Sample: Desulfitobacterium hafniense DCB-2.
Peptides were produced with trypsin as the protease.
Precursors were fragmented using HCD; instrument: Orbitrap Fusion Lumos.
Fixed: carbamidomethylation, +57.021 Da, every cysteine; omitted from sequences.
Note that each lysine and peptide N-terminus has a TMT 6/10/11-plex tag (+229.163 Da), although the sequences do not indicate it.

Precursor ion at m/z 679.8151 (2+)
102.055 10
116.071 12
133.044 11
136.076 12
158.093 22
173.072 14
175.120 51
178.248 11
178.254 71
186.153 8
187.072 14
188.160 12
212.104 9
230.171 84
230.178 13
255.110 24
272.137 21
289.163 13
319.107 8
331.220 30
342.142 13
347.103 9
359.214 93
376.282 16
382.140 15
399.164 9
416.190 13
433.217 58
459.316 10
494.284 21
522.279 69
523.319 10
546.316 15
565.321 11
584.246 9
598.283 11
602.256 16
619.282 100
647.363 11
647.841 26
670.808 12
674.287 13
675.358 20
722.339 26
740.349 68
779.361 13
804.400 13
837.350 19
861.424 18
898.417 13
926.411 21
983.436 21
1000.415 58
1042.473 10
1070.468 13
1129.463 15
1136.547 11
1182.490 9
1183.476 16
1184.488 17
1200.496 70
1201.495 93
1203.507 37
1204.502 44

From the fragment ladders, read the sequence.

Converting the precursor at m/z 679.8151 (2+) to neutral mass gives 1357.616 Da.

For the y series, read from the C-terminus and start from water plus a proton (19.018):
y1 175.120: +156.102 = R
y2 289.163: +114.043 = N
y4 433.217: +144.054 = a gap (could be G + S, in either order)
y ion 619.282: +186.065 = a gap (could be W, or A + D, or E + G, in either order)
y ion 837.350: +218.068 = a gap (could be A + M(+15.99), or M + S, in either order)
y ion 1000.415: +163.065 = Y
From the last y ion to the whole peptide (MH+): 358.21 = E with the terminal +229.16

b series | from N-terminus | start H+ (1.007):
b1 359.214: +358.207 = E with the terminal +229.16
b2 522.279: +163.065 = Y
b ion 740.349: +218.070 = a gap (could be A + M(+15.99), or M + S, in either order)
b ion 926.411: +186.062 = a gap (could be W, or A + D, or E + G, in either order)
b ion 983.436: +57.025 = G
b ion 1070.468: +87.032 = S
Delta (MH+ - H2O - last b): 270.14 = a gap (could be N + R, in either order)

From these steps alone: EY(218.070 Da)(186.062 Da)GSNR.

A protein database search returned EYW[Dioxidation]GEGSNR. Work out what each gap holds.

218.070 Da is W[Dioxidation], whose residues add up to 218.069.
186.062 Da is GE, whose residues add up to 186.064.
Total: 1357.610 Da calculated, 1357.616 Da from the precursor.

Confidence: probable
Peak assignments: 619.282 (y6); 359.214 (b1); 230.171 (cleaved tag); 522.279 (b2); 740.349 (b3); 433.217 (y4); 1000.415 (y8); 175.120 (y1); 331.220 (a1); 722.339 (b3-H2O); 158.093 (y1-NH3); 983.436 (b6); 926.411 (b5); 272.137 (y2-NH3); 494.284 (a2); 837.350 (y7); 602.256 (y6-NH3); 382.140 (int YW[Dioxidation]); 187.072 (int GE); 1070.468 (b7); 779.361 (b4-H2O); 416.190 (y4-NH3); 898.417 (a5); 289.163 (y2); 136.076 (imm. Y); 670.808 (precursor-H2O 2+); 1042.473 (a7); 102.055 (imm. E)